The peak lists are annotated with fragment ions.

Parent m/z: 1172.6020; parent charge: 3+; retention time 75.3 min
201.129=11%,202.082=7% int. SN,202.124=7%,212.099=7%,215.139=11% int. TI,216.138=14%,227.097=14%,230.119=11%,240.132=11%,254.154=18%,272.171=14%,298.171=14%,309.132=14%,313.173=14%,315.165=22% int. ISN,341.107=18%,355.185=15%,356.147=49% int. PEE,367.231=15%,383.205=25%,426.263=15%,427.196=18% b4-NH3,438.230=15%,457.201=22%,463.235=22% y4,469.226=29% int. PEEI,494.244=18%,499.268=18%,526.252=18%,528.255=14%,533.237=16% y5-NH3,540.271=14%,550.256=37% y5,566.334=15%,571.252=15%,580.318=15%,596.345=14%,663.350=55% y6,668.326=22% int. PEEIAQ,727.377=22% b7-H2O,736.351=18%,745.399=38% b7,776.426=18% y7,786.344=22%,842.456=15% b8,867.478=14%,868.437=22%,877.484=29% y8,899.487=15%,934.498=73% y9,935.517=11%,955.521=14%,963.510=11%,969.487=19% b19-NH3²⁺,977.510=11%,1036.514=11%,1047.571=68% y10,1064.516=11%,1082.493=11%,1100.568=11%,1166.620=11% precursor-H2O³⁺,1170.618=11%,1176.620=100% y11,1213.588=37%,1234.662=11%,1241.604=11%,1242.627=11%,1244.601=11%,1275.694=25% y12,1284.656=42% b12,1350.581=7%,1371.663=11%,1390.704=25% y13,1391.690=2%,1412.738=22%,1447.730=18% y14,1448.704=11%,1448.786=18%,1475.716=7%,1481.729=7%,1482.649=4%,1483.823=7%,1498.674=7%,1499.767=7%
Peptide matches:
#1 MSKPVTTPEEIAQVATISANGDVEIGTIISNAMK: fairly high
Mods: none
Theoretical neutral mass: 3514.7899 Da
Error: -1.6 ppm
Intensity explained: 50%
Cleavages seen: 14 of 33
Measured neutral mass: 3514.784 Da

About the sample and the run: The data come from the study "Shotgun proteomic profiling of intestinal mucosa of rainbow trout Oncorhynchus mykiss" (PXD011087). Material from Oncorhynchus mykiss was analysed. Recorded for this sample: material: posterior intestinal mucosa; treatment: Yersinia ruckeri biotype 2 (A7959-11) bath exposure; time: 3 days post exposure; extract: FASP tryptic digest. Proteins were digested with trypsin. Data were collected on TripleTOF 5600.